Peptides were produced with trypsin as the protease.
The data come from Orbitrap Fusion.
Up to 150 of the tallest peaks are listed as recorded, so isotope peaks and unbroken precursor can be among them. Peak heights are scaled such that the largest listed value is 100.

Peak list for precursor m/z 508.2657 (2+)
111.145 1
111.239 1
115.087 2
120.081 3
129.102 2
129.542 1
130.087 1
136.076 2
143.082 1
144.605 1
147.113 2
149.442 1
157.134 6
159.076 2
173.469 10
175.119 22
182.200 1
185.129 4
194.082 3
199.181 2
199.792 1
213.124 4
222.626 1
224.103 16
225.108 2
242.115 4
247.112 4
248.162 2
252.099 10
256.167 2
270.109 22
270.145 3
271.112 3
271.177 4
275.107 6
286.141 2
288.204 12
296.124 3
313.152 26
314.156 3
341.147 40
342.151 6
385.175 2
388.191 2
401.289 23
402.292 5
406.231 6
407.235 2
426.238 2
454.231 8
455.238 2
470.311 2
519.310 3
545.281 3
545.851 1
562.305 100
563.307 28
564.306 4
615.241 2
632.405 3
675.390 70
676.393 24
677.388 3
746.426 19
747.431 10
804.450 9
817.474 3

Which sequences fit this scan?
[Gln->pyro-Glu]-QSAALC[Carboxymethyl]LLR
Estimated probability: 99%

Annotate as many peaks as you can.
115.087 int. AA-CO, 143.082 int. AA, 157.134 int. AL-CO, 159.076 int. SA, 175.119 y1, 185.129 int. AL, 242.115 a3, 247.112 int. LC[Carboxymethyl]-CO, 252.099 b3-H2O, 256.167 int. AAL, 270.109 b3, 271.112 b3 iso1, 271.177 y2-NH3, 275.107 int. LC[Carboxymethyl], 288.204 y2, 313.152 a4, 314.156 a4 iso1, 341.147 b4, 342.151 b4 iso1, 388.191 int. LC[Carboxymethyl]L, 401.289 y3, 402.292 y3 iso1, 426.238 a5, 454.231 b5, 455.238 b5 iso1, 545.281 y4-NH3, 562.305 y4, 563.307 y4 iso1, 564.306 y4 iso2, 615.241 b6, 675.390 y5, 676.393 y5 iso1, 746.426 y6, 747.431 y6 iso1

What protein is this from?
AP-2 complex subunit alpha-1 (AP2A1, O95782), residues 166 to 174 (not unique: other genes encoding it, 1).

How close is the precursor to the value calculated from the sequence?
0.0 ppm, based on a calculated m/z of 508.2657.

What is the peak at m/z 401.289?
m/z 401.289 = y3; the last 3 residues (LLR), charge 1+.

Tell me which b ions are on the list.
b3, b4, b5 and b6.